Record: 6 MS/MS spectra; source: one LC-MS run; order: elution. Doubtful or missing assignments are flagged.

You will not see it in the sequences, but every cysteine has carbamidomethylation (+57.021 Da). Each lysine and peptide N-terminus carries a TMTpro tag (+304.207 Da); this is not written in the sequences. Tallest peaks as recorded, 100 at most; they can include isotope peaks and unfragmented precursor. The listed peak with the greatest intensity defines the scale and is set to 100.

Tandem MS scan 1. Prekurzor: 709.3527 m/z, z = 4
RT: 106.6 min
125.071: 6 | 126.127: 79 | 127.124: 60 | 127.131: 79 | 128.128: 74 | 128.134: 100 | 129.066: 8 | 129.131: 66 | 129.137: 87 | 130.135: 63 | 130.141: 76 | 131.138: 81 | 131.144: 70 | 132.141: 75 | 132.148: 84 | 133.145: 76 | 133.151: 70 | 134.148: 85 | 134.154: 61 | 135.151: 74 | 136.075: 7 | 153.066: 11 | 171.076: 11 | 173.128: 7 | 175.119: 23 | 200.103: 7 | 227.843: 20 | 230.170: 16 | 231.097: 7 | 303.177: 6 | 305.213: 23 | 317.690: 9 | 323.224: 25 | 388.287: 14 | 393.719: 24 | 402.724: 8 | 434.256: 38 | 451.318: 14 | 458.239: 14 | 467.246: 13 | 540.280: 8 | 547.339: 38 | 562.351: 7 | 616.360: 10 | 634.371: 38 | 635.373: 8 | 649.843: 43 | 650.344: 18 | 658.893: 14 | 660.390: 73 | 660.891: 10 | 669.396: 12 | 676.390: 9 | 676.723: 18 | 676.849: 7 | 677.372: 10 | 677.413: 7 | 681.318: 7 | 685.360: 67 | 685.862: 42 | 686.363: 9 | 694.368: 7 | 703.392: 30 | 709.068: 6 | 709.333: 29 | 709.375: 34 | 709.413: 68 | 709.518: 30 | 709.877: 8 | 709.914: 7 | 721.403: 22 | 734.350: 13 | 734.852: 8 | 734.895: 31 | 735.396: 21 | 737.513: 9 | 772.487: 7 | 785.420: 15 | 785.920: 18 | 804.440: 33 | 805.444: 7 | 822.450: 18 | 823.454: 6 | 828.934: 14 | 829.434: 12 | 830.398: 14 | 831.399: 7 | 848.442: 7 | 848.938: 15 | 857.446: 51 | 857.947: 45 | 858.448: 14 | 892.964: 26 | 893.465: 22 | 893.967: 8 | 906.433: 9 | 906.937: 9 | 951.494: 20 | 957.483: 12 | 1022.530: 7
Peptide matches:
1. ELSSTEAGSTVAGAALRPSHHS[Phospho]QR selected as M+1, probability 70%
2. ELSSTEAGSTVAGAALRPS[Phospho]HHSQR selected as M+1, probability 25%
Positional isomers that this scan does not fully resolve.
Fragment ions, assuming the first: reporter ion at 128.13 | reporter ion at 129.14 | reporter ion at 134.15 | reporter ion at 132.15 | reporter ion at 131.14 | reporter ion at 126.13 | reporter ion at 127.13 | reporter ion at 133.15 | reporter ion at 130.14 | reporter ion at 132.14 | reporter ion at 135.15 | reporter ion at 128.13 | reporter ion at 133.15 | reporter ion at 131.14 | y13-H3PO4(2+) at 685.36 | reporter ion at 129.13 | reporter ion at 130.14 | reporter ion at 134.15 | reporter ion at 127.12 | y17-H3PO4(2+) at 857.45 | y17-H3PO4(2+) iso1 at 857.95 | y12-H3PO4(2+) at 649.84 | y13-H3PO4(2+) iso1 at 685.86 | b3 at 634.37 | b2 at 547.34 | b1 at 434.26 | b5-H2O at 804.44 | y14-H3PO4(2+) at 734.90 | b4-H2O at 703.39 | y18-H3PO4(2+) at 892.96 | whole tag at 305.21 | y1 at 175.12 | b4 at 721.40 | y18-H3PO4(2+) iso1 at 893.47 | y14-H3PO4(2+) iso1 at 735.40 | b6 at 951.49 | y12-H3PO4(2+) iso1 at 650.34 | y15-H3PO4(2+) iso1 at 785.92 | b5 at 822.45 | y15-H3PO4(2+) at 785.42 | y7-H3PO4 at 830.40 | y16-H3PO4(2+) at 828.93 | y17-H3PO4(2+) iso2 at 858.45 | y13(2+) at 734.35 | y19-H3PO4(2+) at 957.48 | y16-H3PO4(2+) iso1 at 829.43 | b3-H2O at 616.36 | y13-H3PO4(2+) iso2 at 686.36 | y17(2+) at 906.43 | y17(2+) iso1 at 906.94 | y18-H3PO4(2+) iso2 at 893.97 | y13(2+) iso1 at 734.85 | b3 iso1 at 635.37 | int(AG) at 129.07 | b5-H2O iso1 at 805.44 | int(TE) at 231.10 | int(AGA) at 200.10 | b7 at 1022.53 | y7-H3PO4 iso1 at 831.40 | y2 at 303.18 | b5 iso1 at 823.45

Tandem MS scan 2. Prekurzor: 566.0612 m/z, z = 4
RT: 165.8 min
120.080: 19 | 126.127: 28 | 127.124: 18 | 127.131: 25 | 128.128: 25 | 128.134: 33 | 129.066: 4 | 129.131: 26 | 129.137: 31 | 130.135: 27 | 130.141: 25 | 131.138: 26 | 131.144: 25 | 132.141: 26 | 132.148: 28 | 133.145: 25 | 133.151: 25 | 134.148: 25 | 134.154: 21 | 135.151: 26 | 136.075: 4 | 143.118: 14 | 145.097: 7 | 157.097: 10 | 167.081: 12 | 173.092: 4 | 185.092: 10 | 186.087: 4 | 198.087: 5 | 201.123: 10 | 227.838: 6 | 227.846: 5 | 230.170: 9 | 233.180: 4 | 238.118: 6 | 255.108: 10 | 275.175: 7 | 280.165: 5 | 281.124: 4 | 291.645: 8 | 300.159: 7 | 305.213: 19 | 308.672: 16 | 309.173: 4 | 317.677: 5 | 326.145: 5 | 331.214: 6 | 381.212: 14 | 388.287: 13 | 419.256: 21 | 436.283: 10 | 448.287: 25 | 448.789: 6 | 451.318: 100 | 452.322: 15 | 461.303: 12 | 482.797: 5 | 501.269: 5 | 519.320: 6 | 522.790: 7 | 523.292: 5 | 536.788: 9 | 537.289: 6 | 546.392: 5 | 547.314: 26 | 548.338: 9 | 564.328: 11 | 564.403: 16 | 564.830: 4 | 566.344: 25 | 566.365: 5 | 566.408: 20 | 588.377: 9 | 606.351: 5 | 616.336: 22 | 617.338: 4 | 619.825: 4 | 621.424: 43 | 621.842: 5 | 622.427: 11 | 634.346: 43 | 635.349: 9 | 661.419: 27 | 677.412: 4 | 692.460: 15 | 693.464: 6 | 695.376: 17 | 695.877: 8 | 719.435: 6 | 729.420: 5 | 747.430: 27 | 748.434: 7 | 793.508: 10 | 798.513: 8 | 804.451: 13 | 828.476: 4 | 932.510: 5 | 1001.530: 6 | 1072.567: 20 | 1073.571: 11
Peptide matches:
1. NQSLGQS[Phospho]APSLTAGLK selected as M+1, probability 99%
Fragment ions: y1 at 451.32 | y3 at 621.42 | b3 at 634.35 | reporter ion at 128.13 | reporter ion at 129.14 | reporter ion at 132.15 | reporter ion at 126.13 | reporter ion at 130.14 | b4 at 747.43 | b2 at 547.31 | reporter ion at 129.13 | reporter ion at 135.15 | reporter ion at 132.14 | reporter ion at 131.14 | reporter ion at 133.15 | reporter ion at 133.15 | reporter ion at 134.15 | reporter ion at 130.14 | reporter ion at 128.13 | reporter ion at 127.13 | reporter ion at 131.14 | b3-H2O at 616.34 | reporter ion at 134.15 | b1 at 419.26 | b8-H3PO4 at 1072.57 | whole tag at 305.21 | reporter ion at 127.12 | y2 at 564.40 | y1 iso1 at 452.32 | y4 at 692.46 | b5 at 804.45 | int(PS-H2O) at 167.08 | b8-H3PO4 iso1 at 1073.57 | y3 iso1 at 622.43 | int(SL) at 201.12 | y5 at 793.51 | int(PS) at 185.09 | int(PS-CO) at 157.10 | b3 iso1 at 635.35 | int(TA-CO) at 145.10 | b4 iso1 at 748.43 | b7-H3PO4 at 1001.53 | a2 at 519.32 | y4 iso1 at 693.46 | a4 at 719.44 | a3 at 606.35 | y2-H2O at 546.39 | b6 at 932.51 | b4-H2O at 729.42 | int(TA) at 173.09 | b3-H2O iso1 at 617.34 | int(AG) at 129.07 | int(GQ) at 186.09

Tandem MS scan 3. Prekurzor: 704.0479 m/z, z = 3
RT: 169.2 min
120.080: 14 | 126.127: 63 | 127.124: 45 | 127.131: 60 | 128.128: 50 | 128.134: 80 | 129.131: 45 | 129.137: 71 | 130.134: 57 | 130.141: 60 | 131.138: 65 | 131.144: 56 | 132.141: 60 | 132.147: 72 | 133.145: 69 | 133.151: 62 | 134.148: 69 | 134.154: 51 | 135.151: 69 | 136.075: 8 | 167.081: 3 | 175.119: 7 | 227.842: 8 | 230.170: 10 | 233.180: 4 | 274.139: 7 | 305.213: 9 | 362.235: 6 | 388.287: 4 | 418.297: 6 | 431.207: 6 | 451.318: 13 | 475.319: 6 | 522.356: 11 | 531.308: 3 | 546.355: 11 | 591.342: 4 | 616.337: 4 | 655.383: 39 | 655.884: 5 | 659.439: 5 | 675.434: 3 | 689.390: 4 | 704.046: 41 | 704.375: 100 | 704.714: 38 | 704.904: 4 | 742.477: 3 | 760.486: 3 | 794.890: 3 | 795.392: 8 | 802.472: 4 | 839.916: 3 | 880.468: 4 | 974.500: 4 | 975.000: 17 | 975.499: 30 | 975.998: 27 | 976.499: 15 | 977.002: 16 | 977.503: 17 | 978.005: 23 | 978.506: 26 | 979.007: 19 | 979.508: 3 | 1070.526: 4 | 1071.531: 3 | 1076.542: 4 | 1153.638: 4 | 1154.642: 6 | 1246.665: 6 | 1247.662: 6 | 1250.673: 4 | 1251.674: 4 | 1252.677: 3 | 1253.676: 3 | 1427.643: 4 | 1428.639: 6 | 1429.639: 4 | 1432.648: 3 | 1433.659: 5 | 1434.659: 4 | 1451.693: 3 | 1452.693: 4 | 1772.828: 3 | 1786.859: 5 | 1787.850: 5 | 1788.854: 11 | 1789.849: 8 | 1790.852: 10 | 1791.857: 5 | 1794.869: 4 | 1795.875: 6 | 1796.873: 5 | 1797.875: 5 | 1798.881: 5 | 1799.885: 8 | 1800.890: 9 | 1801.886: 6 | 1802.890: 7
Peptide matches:
1. GLAITFVSDENDAK plus a sodium ion in place of a proton (+21.982 Da), site not determined, probability 90%
Fragment ions: p(3+) iso1 at 704.38 | reporter ion at 128.13 | reporter ion at 132.15 | reporter ion at 129.14 | reporter ion at 133.15 | reporter ion at 135.15 | reporter ion at 134.15 | reporter ion at 131.14 | reporter ion at 126.13 | reporter ion at 133.15 | reporter ion at 130.14 | reporter ion at 127.13 | reporter ion at 132.14 | reporter ion at 130.13 | reporter ion at 131.14 | reporter ion at 134.15 | reporter ion at 128.13 | reporter ion at 127.12 | reporter ion at 129.13 | p(3+) at 704.05 | p(3+) iso2 at 704.71 | immonium F at 120.08 | y1 at 451.32 | b3 at 546.36 | y2 at 522.36 | whole tag at 305.21 | b1 at 362.24 | b2 at 475.32 | b4 at 659.44 | y10 iso1 at 1452.69 | y5 at 880.47 | y10 at 1451.69 | b5 at 760.49 | b5-H2O at 742.48

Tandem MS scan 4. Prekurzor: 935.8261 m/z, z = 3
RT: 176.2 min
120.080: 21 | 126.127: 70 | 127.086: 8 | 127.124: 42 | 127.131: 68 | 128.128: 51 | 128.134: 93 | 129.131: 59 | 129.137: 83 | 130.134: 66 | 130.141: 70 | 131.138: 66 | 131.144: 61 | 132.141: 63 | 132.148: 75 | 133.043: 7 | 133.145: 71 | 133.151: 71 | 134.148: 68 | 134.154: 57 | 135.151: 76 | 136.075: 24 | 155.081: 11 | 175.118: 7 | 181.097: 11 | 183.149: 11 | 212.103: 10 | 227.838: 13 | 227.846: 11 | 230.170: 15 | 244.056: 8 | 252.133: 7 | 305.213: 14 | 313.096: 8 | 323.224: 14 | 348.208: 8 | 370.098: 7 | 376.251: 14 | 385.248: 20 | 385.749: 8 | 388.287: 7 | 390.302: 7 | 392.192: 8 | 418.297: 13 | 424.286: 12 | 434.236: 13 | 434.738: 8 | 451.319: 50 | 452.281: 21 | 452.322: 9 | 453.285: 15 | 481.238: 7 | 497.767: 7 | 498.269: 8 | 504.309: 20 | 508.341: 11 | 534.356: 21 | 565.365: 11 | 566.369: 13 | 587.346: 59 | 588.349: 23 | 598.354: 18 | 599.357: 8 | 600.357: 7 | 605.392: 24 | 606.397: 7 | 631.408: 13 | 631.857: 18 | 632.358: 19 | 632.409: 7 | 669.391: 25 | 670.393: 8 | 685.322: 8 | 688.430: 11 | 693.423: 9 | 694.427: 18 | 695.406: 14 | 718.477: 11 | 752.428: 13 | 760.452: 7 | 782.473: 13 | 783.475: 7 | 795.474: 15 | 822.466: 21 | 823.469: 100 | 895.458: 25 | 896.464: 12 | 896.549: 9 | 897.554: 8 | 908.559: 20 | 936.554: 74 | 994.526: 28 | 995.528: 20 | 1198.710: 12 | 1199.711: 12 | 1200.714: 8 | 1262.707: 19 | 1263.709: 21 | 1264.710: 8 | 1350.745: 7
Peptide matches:
1. AQT[Phospho]PIVCTSLSPGGPTALAM[Oxidation]K selected as M+1, probability 99%
Fragment ions: reporter ion at 128.13 | reporter ion at 129.14 | reporter ion at 135.15 | reporter ion at 132.15 | reporter ion at 133.15 | reporter ion at 133.15 | reporter ion at 126.13 | reporter ion at 130.14 | reporter ion at 127.13 | reporter ion at 134.15 | reporter ion at 131.14 | reporter ion at 130.13 | reporter ion at 132.14 | reporter ion at 131.14 | reporter ion at 129.13 | b3-H3PO4 at 587.35 | reporter ion at 134.15 | reporter ion at 128.13 | y1 at 451.32 | reporter ion at 127.12 | b6 at 994.53 | b5 at 895.46 | y3 at 669.39 | y3-CH4SO at 605.39 | b3-H3PO4 iso1 at 588.35 | y10 iso1 at 1263.71 | y2-CH4SO at 534.36 | b6 iso1 at 995.53 | b2 at 504.31 | y10(2+) iso1 at 632.36 | y10 at 1262.71 | y10(2+) at 631.86 | y2 at 598.35 | whole tag at 305.21 | b1 at 376.25 | y4 at 782.47 | y10-CH4SO iso1 at 1199.71 | b5 iso1 at 896.46 | y10-CH4SO at 1198.71 | y4-CH4SO at 718.48 | int(PGG) at 212.10 | b6-H3PO4 at 896.55 | y1 iso1 at 452.32 | b6-H3PO4 iso1 at 897.55 | y10 iso2 at 1264.71 | b3 at 685.32 | y3 iso1 at 670.39 | y2 iso1 at 599.36 | y10-CH4SO iso2 at 1200.71 | immonium C(cam) at 133.04 | y3-CH4SO iso1 at 606.40 | int(PGGPTA) at 481.24 | y4 iso1 at 783.48

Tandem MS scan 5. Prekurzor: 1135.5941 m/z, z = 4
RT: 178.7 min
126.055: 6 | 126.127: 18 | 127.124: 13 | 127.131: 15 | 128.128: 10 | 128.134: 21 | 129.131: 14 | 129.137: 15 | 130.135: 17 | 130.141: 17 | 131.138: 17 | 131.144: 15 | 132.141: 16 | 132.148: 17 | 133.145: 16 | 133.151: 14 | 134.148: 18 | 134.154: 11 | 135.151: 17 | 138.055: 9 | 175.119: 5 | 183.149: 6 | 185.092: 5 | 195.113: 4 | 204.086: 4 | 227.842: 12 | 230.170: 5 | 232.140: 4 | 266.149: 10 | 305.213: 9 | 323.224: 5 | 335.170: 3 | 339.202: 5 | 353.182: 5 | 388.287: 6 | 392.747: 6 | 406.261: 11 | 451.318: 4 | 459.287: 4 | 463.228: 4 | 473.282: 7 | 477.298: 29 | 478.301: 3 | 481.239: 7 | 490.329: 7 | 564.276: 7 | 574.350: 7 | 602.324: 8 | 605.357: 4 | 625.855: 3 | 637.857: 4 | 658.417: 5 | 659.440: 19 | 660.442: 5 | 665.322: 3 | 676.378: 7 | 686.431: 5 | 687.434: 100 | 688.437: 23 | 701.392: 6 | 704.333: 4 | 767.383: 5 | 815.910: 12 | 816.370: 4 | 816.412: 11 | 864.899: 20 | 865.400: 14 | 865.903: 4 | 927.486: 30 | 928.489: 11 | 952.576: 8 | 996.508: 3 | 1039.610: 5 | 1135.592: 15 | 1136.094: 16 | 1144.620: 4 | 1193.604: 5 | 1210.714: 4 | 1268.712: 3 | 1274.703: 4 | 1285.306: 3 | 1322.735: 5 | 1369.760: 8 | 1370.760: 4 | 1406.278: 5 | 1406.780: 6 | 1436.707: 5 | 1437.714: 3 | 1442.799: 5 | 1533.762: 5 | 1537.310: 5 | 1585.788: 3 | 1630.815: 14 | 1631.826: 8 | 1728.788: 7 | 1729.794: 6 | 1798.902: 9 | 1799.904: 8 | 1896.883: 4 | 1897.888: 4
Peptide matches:
1. TAPLPPASQTTPLQM[Oxidation]ALN[Deamidated]GKPAPPPQSQS[Phospho]PEVEQLGR, probability 85%
2. something else, probability 15%
Fragment ions: b4 at 687.43 | y8 at 927.49 | b2 at 477.30 | b4 iso1 at 688.44 | reporter ion at 128.13 | y15(2+) at 864.90 | a4 at 659.44 | reporter ion at 134.15 | reporter ion at 126.13 | reporter ion at 130.14 | reporter ion at 131.14 | reporter ion at 132.15 | reporter ion at 130.14 | reporter ion at 135.15 | reporter ion at 132.14 | reporter ion at 133.15 | reporter ion at 129.14 | reporter ion at 127.13 | p(4+) at 1135.59 | reporter ion at 131.14 | reporter ion at 129.13 | y15(2+) iso1 at 865.40 | y15-H3PO4 at 1630.82 | reporter ion at 133.15 | reporter ion at 127.12 | y15-H3PO4(2+) at 815.91 | reporter ion at 134.15 | y15-H3PO4(2+) iso1 at 816.41 | y8 iso1 at 928.49 | b1 at 406.26 | int(PPA) at 266.15 | reporter ion at 128.13 | y17-H3PO4 at 1798.90 | whole tag at 305.21 | b11 at 1369.76 | y15-H3PO4 iso1 at 1631.83 | y5 at 602.32 | y17-H3PO4 iso1 at 1799.90 | b7 at 952.58 | b3 at 574.35 | int(PPASQ) at 481.24 | int(GK) at 490.33 | y4 at 473.28 | y15 at 1728.79 | y15 iso1 at 1729.79 | y6 at 701.39 | b22(2+) iso1 at 1406.78 | b22(2+) at 1406.28 | int(PLQ) at 339.20 | y14-H3PO4 at 1533.76 | int(PPAS) at 353.18 | y13-H3PO4 at 1436.71 | y14-H3PO4(2+) at 767.38 | y1 at 175.12 | b8 at 1039.61 | int(GKPA) at 658.42 | a4 iso1 at 660.44 | y19(2+) at 1193.60 | y15(2+) iso2 at 865.90 | int(N[Deamidated]GK) at 605.36 | int(PP) at 195.11 | y14(2+) at 816.37 | y17 at 1896.88 | y2 at 232.14 | b11 iso1 at 1370.76 | y19-H3PO4(2+) at 1144.62 | b2-H2O at 459.29 | y17 iso1 at 1897.89 | b10 at 1268.71 | y13-H3PO4 iso1 at 1437.71 | b2 iso1 at 478.30 | y26(2+) at 1585.79 | y9-H3PO4 at 996.51

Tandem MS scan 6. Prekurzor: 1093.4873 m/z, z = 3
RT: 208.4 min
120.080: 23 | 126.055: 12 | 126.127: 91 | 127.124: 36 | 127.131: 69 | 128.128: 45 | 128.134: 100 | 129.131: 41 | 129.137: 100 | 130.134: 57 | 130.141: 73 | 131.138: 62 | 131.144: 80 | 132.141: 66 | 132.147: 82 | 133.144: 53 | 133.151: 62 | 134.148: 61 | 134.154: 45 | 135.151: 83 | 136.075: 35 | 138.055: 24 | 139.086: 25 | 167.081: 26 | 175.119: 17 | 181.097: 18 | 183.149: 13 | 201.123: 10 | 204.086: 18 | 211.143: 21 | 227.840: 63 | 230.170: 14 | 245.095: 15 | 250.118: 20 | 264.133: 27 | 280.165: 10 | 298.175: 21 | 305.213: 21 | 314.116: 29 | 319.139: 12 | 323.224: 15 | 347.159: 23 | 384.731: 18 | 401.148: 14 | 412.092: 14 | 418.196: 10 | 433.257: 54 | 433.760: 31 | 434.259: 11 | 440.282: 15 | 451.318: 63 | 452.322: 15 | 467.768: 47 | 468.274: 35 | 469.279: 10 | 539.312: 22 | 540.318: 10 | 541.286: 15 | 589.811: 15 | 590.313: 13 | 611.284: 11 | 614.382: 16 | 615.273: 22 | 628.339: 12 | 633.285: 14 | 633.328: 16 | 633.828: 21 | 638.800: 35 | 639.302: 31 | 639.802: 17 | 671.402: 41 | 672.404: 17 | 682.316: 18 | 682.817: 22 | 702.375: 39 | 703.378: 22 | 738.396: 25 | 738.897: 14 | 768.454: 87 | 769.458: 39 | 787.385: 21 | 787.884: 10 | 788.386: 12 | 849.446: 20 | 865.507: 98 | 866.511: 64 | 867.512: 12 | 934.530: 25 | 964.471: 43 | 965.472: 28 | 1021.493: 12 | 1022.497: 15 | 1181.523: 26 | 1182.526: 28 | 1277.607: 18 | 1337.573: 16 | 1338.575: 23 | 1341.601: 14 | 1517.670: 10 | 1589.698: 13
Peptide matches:
1. YAYFN[Deamidated]GCS[Phospho]SPTAPLSPM[Oxidation]S[Phospho]PPGYK selected as M+1, probability 90%
Fragment ions: reporter ion at 128.13 | reporter ion at 129.14 | y5 at 865.51 | reporter ion at 126.13 | y4 at 768.45 | reporter ion at 135.15 | reporter ion at 132.15 | reporter ion at 131.14 | reporter ion at 130.14 | reporter ion at 127.13 | reporter ion at 132.14 | y5 iso1 at 866.51 | y1 at 451.32 | reporter ion at 133.15 | reporter ion at 131.14 | reporter ion at 134.15 | reporter ion at 130.13 | y5(2+) at 433.26 | reporter ion at 133.14 | y6-H3PO4(2+) at 467.77 | reporter ion at 128.13 | reporter ion at 134.15 | b5 at 964.47 | reporter ion at 129.13 | y3 at 671.40 | y4 iso1 at 769.46 | b3 at 702.38 | reporter ion at 127.12 | y8(2+) at 638.80 | y6-H3PO4(2+) iso1 at 468.27 | immonium Y at 136.08 | y5(2+) iso1 at 433.76 | y8(2+) iso1 at 639.30 | b7 iso1 at 1182.53 | b5 iso1 at 965.47 | b7 at 1181.52 | y6-H3PO4 at 934.53 | y11-H3PO4(2+) at 738.40 | b9-H3PO4 iso1 at 1338.58 | immonium F at 120.08 | b3 iso1 at 703.38 | y9(2+) iso1 at 682.82 | b2 at 539.31 | int(PLS) at 298.18 | whole tag at 305.21 | y11(2+) at 787.39 | int(PL) at 211.14 | y9-H3PO4(2+) iso1 at 633.83 | b4 at 849.45 | y9(2+) at 682.32 | y4(2+) at 384.73 | y8(2+) iso2 at 639.80 | y3 iso1 at 672.40 | y9-H3PO4(2+) at 633.33 | y2 at 614.38 | b9-H3PO4 at 1337.57 | a1 at 440.28 | y7-H3PO4(2+) at 541.29 | y1 iso1 at 452.32 | int(PM[Oxidation]) at 245.10 | b6 iso1 at 1022.50 | y8-H3PO4(2+) at 589.81 | y11-H3PO4(2+) iso1 at 738.90 | int(PM[Oxidation]S[Phospho]) at 412.09 | y8-H3PO4(2+) iso1 at 590.31 | int(PL-CO) at 183.15 | y5 iso2 at 867.51 | y11(2+) iso2 at 788.39 | b6 at 1021.49 | y5(2+) iso2 at 434.26 | int(LS) at 201.12 | int(PLS-H2O) at 280.17 | y11(2+) iso1 at 787.88 | b2 iso1 at 540.32

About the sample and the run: Material from Homo sapiens was analysed. The study identifies TBK1 phosphorylation targets linked to ALS/FTD by comparing isogenic induced pluripotent stem cell lines with different TBK1 genotypes, both as proliferating stem cells and as induced excitatory neurons. Samples were multiplexed with TMTpro 18-plex labels and analysed by phosphoproteomics normalised to protein abundance. Sample details: method: TMTpro 18-plex, Orbitrap HCD MS2. The protease here was trypsin. The fragmentation method was HCD.